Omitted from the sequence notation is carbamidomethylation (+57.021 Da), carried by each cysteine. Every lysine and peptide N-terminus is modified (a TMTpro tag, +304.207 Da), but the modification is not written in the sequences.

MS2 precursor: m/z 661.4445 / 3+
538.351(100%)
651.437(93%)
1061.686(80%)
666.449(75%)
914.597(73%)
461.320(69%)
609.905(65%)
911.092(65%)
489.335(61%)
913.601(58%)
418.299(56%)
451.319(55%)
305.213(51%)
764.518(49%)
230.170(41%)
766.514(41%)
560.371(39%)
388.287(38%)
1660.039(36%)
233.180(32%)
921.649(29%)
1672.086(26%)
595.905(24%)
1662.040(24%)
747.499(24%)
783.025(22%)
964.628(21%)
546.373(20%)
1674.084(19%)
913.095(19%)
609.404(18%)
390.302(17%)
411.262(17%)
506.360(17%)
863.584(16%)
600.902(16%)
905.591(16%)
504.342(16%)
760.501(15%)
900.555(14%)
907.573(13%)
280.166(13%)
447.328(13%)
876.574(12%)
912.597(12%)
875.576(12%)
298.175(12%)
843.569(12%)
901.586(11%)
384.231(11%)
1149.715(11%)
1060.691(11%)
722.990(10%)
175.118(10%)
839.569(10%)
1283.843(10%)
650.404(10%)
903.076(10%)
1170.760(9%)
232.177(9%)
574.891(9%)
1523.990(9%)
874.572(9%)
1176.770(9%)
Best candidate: LAKPTVIISK
P(correct): 99%
Other candidates: none close
Modified residues: only the fixed ones
Theoretical neutral mass: 1981.3121 Da
Intensity explained: 56%
Bonds covered: 9 of 9
Taxon: Homo sapiens
Observed mass: 1981.312 Da
Order not fixed by the main ion series: none
Peaks accounted for: y1 at 451.319 | y2 at 538.351 | y3 at 651.437 | y4 at 764.518 | y5 at 863.584 | y6 at 964.628 | y7 at 1061.686 | y8^2+ at 747.499 | y9^2+ at 783.025 | b1 at 418.299 | b2 at 489.335 | b3^2+ at 461.320 | b5^2+ at 560.371 | b6^2+ at 609.905 | b7^2+ at 666.449 | b8^2+ at 722.990 | b9^2+ at 766.514 | b6-18^2+ at 600.902 | a1 at 390.302 | internal PTV-18 at 280.166 | internal PTV at 298.175 | internal PTVI at 411.262 | internal AK at 504.342 | tag ion at 305.213

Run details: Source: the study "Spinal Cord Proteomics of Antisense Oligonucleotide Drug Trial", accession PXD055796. Taxon: Homo sapiens. Sample conditions: run type: fraction series; material: spinal cord tissue; extract: high-pH reversed-phase peptide fraction; fraction: 57. Digestion enzyme: trypsin. Mass spectrometer Orbitrap Astral, fragmentation HCD.